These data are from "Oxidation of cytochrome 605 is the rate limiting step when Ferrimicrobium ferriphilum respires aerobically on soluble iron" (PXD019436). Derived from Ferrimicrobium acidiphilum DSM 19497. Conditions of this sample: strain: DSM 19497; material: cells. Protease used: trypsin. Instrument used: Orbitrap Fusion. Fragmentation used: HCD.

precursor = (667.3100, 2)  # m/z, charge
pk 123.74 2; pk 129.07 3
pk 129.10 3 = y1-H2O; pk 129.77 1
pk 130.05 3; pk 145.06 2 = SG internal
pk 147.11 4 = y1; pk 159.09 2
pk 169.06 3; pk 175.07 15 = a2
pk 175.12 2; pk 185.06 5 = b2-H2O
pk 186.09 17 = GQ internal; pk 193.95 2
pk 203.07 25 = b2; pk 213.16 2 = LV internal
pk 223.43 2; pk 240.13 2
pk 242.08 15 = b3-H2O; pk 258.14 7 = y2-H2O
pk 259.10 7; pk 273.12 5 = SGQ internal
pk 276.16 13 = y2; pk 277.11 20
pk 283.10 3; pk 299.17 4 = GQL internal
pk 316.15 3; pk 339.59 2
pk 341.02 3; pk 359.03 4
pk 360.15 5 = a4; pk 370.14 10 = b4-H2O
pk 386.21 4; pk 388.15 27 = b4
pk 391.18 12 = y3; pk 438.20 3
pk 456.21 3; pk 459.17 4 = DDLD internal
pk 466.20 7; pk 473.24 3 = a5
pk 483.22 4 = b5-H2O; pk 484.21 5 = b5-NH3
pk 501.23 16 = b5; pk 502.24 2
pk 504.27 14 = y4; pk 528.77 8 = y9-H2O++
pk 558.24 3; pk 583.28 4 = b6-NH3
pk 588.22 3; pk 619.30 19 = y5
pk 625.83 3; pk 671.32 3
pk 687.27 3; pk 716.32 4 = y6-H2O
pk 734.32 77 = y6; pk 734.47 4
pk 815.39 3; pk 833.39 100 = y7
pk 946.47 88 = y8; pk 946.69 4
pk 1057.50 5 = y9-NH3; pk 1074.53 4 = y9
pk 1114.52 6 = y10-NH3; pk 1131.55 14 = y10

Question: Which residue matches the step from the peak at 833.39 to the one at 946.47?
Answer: With a residue mass of 113.08, leucine or isoleucine (L/I) matches the gap of 113.08.

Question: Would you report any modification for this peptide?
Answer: No.

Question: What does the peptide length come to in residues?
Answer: Length: 12 residues.

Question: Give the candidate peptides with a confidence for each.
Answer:
- DSGQLVDDLDEK: confident, 99%

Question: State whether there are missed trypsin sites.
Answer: There are none.

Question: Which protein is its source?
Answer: NUDIX domain protein (FEAC_12720, A0A0D8FXE7), residues 95 to 106.

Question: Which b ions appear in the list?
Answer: b2, b4 and b5.

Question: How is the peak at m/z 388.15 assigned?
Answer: The peak at m/z 388.15 is assigned to b4, which represents the first 4 residues (DSGQ), charge 1+.